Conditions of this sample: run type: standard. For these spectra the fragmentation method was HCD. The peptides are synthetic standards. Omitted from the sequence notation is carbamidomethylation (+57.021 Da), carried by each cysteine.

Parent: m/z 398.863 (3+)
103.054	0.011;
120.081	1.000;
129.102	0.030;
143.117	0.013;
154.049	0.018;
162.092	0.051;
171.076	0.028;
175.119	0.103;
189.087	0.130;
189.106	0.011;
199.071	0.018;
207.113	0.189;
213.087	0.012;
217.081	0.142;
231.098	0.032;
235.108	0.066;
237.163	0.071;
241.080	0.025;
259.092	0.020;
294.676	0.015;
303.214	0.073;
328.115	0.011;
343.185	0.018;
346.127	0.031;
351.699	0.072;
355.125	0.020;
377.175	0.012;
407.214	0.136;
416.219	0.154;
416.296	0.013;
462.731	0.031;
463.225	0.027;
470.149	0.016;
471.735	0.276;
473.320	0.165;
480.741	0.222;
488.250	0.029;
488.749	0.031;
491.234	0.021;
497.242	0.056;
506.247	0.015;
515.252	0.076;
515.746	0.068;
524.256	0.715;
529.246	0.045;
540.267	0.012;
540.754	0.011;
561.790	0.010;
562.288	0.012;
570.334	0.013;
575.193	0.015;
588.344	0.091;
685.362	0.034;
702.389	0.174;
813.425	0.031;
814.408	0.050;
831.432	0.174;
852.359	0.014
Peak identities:
- 175.12: y1
- 303.21: y2
- 416.30: y3
- 473.32: y4
- 237.16: y4^2+
- 588.34: y5
- 294.68: y5^2+
- 702.39: y6
- 351.70: y6^2+
- 831.43: y7
- 416.22: y7^2+
- 480.74: y8^2+
- 524.26: y9^2+
- 235.11: b2
- 570.33: y5-H2O
- 685.36: y6-NH3
- 343.19: y6-NH3^2+
- 813.43: y7-H2O
- 814.41: y7-NH3
- 407.21: y7-H2O^2+
- 471.74: y8-H2O^2+
- 515.25: y9-H2O^2+
- 515.75: y9-NH3^2+
- 207.11: a2
- 189.09: int SE-CO
- 199.07: int SE-H2O
- 217.08: int SE
- 231.10: int EE-CO
- 241.08: int EE-H2O
- 259.09: int EE
- 120.08: immonium F
Proposed sequence: FSEENDGIKR
Reliability: 99%
Mods: none; Molecular formula: C50H79N15O19; Bonds covered: 9 of 9; Measured neutral mass: 1193.567 Da; Order taken from the database: none